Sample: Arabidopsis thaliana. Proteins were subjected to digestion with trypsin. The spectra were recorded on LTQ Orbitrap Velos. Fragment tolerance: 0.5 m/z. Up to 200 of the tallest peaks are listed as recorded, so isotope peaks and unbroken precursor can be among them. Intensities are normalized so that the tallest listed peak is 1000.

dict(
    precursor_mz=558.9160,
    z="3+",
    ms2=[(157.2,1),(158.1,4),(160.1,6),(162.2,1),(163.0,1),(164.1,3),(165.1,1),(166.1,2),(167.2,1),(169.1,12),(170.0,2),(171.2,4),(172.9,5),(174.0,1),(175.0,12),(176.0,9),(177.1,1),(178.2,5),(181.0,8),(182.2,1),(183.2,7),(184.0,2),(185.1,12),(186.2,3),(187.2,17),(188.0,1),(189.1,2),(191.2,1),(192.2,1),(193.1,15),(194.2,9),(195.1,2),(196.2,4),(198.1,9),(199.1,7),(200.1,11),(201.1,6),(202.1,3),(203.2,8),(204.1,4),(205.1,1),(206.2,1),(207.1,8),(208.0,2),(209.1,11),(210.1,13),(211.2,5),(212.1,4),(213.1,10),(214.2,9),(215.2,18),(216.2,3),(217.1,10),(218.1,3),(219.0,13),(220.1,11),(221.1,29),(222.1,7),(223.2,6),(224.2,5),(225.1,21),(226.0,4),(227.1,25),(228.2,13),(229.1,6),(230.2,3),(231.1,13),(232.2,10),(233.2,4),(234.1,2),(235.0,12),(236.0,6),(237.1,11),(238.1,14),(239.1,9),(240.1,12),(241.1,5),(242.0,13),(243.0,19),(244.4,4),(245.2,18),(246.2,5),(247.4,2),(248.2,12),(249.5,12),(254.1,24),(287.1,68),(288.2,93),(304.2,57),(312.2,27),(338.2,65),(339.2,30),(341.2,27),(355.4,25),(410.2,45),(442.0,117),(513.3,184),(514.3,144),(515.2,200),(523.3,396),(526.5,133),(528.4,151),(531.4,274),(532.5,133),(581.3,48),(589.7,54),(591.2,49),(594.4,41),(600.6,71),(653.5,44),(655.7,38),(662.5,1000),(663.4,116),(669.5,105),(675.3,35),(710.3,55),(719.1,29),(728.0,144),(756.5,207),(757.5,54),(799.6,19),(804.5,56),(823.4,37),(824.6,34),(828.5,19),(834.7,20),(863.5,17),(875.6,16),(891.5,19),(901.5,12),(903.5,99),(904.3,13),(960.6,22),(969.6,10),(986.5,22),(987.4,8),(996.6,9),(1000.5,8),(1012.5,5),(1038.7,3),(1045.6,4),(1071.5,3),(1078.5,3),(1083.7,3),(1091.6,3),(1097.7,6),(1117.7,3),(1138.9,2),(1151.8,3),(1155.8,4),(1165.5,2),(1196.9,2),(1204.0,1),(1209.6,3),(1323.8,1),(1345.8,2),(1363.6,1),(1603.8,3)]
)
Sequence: YGMPEHHLENEYR
Estimated confidence: 0.99
Calculated monoisotopic mass: 1673.7256 Da
Share of listed intensity explained: 35%
Measured neutral mass: 1673.726 Da
Peaks accounted for: 221.1 -> b2; 338.2 -> y2; 442.0 -> y10^3; 581.3 -> y4; 653.5 -> y10-H2O^2; 662.5 -> y10^2; 669.5 -> b11^2; 710.3 -> y5; 728.0 -> y11^2; 756.5 -> y12^2; 823.4 -> y6; 960.6 -> y7